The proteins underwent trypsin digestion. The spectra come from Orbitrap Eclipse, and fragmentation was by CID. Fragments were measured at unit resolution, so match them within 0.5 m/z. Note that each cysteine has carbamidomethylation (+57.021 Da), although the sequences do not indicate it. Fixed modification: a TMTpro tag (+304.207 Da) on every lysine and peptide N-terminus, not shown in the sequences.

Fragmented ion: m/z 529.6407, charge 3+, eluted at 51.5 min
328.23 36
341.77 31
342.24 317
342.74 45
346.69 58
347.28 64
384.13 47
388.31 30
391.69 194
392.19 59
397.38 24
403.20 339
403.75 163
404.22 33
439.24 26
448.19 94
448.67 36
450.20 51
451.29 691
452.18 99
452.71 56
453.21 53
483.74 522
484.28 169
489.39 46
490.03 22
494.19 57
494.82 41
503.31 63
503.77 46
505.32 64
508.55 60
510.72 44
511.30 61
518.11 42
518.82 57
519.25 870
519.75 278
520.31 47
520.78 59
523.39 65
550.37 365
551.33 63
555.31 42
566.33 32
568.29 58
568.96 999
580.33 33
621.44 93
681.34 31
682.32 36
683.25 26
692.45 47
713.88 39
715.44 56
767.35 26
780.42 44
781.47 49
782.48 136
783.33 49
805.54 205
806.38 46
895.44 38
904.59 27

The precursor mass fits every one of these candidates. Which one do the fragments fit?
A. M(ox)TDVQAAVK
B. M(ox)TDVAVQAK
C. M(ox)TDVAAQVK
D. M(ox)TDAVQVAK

(A)
b and y ions matched in the spectrum: 9 for A, 5 for B, 6 for C and 5 for D.

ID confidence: confident
Annotation: b5++ at 448.19; y1 at 451.29; b6++ at 483.74; b7++ at 519.25; y2 at 550.37; y2 13C at 551.33; y3 at 621.44; y4 at 692.45; b4 at 767.35; b5 at 895.44